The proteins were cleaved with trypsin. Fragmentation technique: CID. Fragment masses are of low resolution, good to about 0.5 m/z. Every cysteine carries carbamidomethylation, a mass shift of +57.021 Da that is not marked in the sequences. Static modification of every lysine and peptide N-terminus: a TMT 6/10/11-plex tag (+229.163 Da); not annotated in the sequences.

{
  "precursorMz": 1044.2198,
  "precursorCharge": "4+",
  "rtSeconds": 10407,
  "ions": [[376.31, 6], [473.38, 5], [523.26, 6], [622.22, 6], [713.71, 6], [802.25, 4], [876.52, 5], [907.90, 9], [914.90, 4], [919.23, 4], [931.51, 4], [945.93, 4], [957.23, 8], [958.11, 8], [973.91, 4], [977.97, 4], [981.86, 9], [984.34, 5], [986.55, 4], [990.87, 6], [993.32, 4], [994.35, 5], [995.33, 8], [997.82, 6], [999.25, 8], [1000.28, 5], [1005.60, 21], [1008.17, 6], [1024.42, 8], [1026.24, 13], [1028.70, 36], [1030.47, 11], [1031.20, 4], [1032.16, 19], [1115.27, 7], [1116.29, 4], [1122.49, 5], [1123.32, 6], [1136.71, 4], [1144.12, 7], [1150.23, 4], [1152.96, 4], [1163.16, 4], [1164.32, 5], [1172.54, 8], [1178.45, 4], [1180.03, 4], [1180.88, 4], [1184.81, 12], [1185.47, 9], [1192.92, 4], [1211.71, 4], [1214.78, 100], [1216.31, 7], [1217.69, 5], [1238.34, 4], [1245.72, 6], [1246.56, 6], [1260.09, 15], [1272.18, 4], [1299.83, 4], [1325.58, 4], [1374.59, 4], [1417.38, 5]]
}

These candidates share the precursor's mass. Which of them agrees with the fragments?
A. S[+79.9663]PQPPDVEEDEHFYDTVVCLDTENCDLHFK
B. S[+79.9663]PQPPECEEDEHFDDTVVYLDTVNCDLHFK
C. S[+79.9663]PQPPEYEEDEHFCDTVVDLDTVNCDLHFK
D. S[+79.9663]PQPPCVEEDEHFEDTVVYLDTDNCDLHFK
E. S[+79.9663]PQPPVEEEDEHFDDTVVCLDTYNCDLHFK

E fits best. Ion matches (b and y): 12 for A, 8 for B, 9 for C, 10 for D and 21 for E.

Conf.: 0.98
Peak assignments:
1260.09  y29 3+
1030.47  y6-H2O
981.86  b15-H3PO4 2+
907.90  y12 2+
995.33  y22-H2O 3+
1115.27  y16 2+
376.31  y1
523.26  y2
622.22  b3
1374.59  b21 2+
1211.71  b19-H3PO4 2+